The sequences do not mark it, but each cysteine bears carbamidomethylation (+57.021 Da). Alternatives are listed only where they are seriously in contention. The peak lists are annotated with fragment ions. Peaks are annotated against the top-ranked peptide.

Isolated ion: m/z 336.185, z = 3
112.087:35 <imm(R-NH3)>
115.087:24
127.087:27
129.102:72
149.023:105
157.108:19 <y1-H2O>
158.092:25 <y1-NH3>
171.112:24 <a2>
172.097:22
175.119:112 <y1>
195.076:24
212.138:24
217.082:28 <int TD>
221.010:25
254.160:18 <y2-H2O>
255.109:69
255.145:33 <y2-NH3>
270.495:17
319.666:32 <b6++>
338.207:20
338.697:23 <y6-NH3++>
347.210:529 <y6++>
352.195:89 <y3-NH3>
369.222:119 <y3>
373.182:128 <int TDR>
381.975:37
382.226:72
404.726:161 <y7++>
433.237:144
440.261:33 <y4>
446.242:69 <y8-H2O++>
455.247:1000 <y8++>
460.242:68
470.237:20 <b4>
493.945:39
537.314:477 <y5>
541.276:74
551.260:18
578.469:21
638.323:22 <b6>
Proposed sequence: PTDRPAPPR - near certain
Modifications: none
Formula: C43H71N15O13
Calculated mass: 1005.5356 Da
Explained intensity: 77%
Bond coverage: 7 of 8
Species: Homo sapiens
Neutral mass: 1005.533 Da

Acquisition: Organism(s): Homo sapiens. Digestion: trypsin. The fragmentation method was HCD.